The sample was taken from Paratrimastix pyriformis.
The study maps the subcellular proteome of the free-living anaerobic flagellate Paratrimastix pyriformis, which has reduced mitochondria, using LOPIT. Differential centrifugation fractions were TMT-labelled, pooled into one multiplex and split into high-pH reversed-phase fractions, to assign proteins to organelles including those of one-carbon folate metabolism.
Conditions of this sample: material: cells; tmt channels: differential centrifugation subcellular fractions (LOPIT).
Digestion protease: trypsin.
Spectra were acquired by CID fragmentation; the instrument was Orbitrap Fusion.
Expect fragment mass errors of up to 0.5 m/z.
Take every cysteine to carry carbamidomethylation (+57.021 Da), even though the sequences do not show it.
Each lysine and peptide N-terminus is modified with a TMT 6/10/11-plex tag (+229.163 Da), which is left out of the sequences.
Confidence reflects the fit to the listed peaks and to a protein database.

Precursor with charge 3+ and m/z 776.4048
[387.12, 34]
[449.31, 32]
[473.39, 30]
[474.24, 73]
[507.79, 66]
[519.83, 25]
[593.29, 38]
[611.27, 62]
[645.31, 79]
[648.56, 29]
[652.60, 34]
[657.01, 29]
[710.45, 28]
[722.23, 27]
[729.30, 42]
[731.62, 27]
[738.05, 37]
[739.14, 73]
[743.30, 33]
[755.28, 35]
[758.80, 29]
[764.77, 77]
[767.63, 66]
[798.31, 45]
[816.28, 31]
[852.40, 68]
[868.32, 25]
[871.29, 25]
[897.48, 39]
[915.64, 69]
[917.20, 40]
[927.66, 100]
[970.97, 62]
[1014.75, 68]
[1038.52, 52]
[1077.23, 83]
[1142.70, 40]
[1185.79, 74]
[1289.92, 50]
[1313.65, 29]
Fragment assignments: 387.12 (y3), 474.24 (y4), 611.27 (y5), 852.40 (y7), 1038.52 (y8), 519.83 (y8++), 1185.79 (y9), 593.29 (y9++), 1313.65 (y10), 816.28 (b5), 915.64 (b6), 1014.75 (b7), 1142.70 (b8), 645.31 (b9++), 927.66 (b13++), 970.97 (b14++), 1077.23 (b16++), 722.23 (y6-NH3), 648.56 (y10-H2O++), 729.30 (b4 or b10-H2O++)
Likeliest peptide: QELESVVQFWIQHSPDR (very high)
Calculated mass: 2326.1909 Da
Matched intensity: 57%
Cleavages seen: 10 of 16
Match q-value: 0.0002
Protein match: N-acylglucosamine 2-epimerase (PAPYR_3440, A0ABQ8UMJ9)
Residues: 28-44